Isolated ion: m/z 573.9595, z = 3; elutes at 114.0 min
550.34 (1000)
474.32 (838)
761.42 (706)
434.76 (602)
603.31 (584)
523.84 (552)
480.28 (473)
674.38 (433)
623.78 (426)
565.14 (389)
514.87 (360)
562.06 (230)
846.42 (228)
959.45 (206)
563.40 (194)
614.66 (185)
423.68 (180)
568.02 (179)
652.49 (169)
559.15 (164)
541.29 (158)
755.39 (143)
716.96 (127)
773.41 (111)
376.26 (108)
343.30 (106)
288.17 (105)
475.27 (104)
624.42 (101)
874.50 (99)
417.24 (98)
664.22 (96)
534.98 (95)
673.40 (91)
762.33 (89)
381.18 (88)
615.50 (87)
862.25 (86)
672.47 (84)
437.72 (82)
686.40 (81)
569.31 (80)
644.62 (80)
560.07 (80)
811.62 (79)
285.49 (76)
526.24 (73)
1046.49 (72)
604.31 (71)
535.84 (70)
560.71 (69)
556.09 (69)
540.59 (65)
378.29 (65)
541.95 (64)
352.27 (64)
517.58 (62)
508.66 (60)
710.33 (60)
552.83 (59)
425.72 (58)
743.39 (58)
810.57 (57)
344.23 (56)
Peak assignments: y2 = 288.17, y7++ = 381.18, y3 = 417.24, y8++ = 437.72, y4 or b2 = 474.32, b6++ = 480.28, b7-H2O++ = 514.87, b7++ = 523.84, b8-H2O++ = 550.34, parent-H2O+++ = 568.02, y5 = 603.31, y5 iso1 = 604.31, y11++ or b9++ = 623.78, b10++ = 652.49, y6 = 674.38, b4 = 686.40, b11++ = 716.96, y7-H2O = 743.39, y7 = 761.42, y7 iso1 = 762.33, b12++ = 773.41, b5 = 846.42, y8 = 874.50, b6 = 959.45, b7 = 1046.49
Possible peptides:
#1 [+229.1629]-MLPDC[+57.0215]LSAEGELR (confidence 99%)
Calculated mass: 1718.8534 Da
Precursor mass error: +1.9 ppm
Explained intensity: 61%
Bond coverage: 8 of 12
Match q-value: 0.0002
From protein: Mitochondrial coenzyme A diphosphatase NUDT8 (NUDT8, Q8WV74)
Position in protein: 1-13
Taxon: Homo sapiens
Precursor neutral mass: 1718.857 Da

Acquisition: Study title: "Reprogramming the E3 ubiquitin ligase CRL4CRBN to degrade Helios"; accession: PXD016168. Sample organism: Homo sapiens. Sample details: run type: fraction series; strain: Jurkat; material: cells; health: T-cell acute lymphoblastic leukemia cell line; time: 4 hours; tmt channels: vehicle (DMSO) x3, ALV1 1 µM, ALV2 1 µM; fraction: 9. Peptides were produced with trypsin as the protease. Acquisition details: instrument Orbitrap Fusion Lumos, fragmentation CID. Fragment masses are of low resolution, good to about 0.5 m/z.